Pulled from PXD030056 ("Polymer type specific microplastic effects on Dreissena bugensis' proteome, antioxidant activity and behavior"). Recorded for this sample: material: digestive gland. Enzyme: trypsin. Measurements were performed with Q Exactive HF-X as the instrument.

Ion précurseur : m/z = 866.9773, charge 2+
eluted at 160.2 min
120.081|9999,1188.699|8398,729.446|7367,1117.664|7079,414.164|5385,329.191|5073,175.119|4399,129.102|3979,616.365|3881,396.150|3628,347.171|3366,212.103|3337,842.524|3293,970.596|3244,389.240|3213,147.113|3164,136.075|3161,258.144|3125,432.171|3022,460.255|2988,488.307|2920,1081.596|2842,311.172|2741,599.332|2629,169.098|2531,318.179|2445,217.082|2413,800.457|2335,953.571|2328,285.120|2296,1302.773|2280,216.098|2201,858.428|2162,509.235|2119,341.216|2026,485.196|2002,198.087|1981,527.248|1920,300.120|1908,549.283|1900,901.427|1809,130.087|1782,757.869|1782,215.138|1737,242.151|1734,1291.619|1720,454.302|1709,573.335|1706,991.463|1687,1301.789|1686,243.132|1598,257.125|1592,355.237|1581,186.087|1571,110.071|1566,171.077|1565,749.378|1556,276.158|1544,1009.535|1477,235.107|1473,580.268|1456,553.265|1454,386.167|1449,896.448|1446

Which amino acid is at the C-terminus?
It is lysine (K).

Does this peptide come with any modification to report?
No modifications to list.

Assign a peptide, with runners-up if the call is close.
- GGTSEIAFQIIQVIEK (0.99)

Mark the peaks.
F immonium: 120.081
y1-H2O+: 129.102
y1-NH3+: 130.087
y1+: 147.113
b3-H2O+: 198.087
EI-CO internal: 215.138
b3+: 216.098
SE internal: 217.082
QI internal: 242.151
EI internal: 243.132
y2-H2O+: 258.144
y2+: 276.158
b4-H2O+: 285.120
IQV internal: 341.216
AFQ internal: 347.171
QII internal: 355.237
y3+: 389.240
b5-H2O+: 414.164
b5+: 432.171
IIQV internal: 454.302
IAFQ internal: 460.255
y4+: 488.307
b6-H2O+: 527.248
y5-NH3+: 599.332
y5+: 616.365
y6+: 729.446
y7+: 842.524
y8-NH3+: 953.571
y8+: 970.596
y9+: 1117.664
y10+: 1188.699
y11+: 1301.789

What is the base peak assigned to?
Ion: F immonium. m/z: 120.081. Corresponds to the immonium ion of phenylalanine.

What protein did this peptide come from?
All-trans-retinol 13,14-reductase (DPMN_007008, A0A9D4MVQ0, Dreissena polymorpha), residues 275 to 290.

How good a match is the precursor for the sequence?
Calculated m/z: 866.9776; error: -0.4 ppm.

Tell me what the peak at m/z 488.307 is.
The signal at m/z 488.307 is annotated y4+: the last 4 residues (VIEK), charge 1+.